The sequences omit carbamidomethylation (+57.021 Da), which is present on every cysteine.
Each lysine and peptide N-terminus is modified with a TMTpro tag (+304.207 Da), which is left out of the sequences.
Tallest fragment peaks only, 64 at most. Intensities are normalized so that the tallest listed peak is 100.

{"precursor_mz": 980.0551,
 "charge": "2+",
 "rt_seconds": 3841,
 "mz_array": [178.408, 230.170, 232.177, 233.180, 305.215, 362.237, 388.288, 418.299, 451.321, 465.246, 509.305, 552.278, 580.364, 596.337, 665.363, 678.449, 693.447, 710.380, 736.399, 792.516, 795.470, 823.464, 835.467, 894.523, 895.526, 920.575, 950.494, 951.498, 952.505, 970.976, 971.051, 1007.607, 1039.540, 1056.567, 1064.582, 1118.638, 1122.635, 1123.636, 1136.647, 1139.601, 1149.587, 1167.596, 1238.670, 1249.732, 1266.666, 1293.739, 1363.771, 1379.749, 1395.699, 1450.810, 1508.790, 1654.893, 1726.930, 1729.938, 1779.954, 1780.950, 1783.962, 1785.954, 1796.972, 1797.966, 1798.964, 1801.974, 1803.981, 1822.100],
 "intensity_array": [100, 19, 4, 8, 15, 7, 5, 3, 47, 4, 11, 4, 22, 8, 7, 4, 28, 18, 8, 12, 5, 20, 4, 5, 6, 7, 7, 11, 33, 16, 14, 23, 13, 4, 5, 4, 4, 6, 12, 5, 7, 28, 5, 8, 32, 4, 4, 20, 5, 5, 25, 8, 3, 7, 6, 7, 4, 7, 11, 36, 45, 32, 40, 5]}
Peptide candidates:
1. GFSNLESQVLEK (confidence 99%)
Mods: only the fixed ones
Molecular formula: C75[13C]14H145N17[15N]4O27
Monoisotopic mass: 1958.0970 Da
Matched intensity: 49%
Bond coverage: 11 of 11
From protein: Tubulin-specific chaperone C (TBCC, Q15814)
Measured neutral mass: 1958.096 Da
Peptide ends: one end was not made by the enzyme
Order taken from the database: none
Fragment assignments: y1 +K (451.321); y2 +E (580.364); y3 +L (693.447); y4 +V (792.516); y5 +Q (920.575); y6 +S (1007.607); y7 +E (1136.647); y8 +L (1249.732); y9 +N (1363.771); y10 +S (1450.810); b1 +G (362.237); b2 +F (509.305); b3 +S (596.337); b4 +N (710.380); b5 +L (823.464); b6 +E (952.505); b7 +S (1039.540); b8 +Q (1167.596); b9 +V (1266.666); b10 +L (1379.749); b11 +E (1508.790); y7-H2O (1118.638); b8-H2O (1149.587); a5 (795.470); a8 (1139.601); a9 (1238.670); parent-H2O 2+ (971.051); tag ion (305.215)

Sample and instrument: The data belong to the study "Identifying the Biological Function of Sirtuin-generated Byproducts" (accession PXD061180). Sample species: Homo sapiens. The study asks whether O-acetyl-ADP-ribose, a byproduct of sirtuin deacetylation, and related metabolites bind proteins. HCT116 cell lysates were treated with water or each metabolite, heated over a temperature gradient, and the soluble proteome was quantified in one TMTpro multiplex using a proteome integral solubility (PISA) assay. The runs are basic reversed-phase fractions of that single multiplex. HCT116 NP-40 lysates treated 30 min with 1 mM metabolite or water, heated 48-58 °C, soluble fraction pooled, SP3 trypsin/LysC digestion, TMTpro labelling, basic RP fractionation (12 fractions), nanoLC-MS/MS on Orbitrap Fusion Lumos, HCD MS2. Sample details: strain: HCT116; material: cell lysate; extract: soluble fraction after 48-58 °C heat gradient; multiplexed treatments: water control, O-acetyl-ADP-ribose, ADP-ribose, nicotinamide, NAD, AMP (1 mM each). Peptides were generated by digestion with trypsin. Recorded with HCD fragmentation (instrument: Orbitrap Fusion Lumos).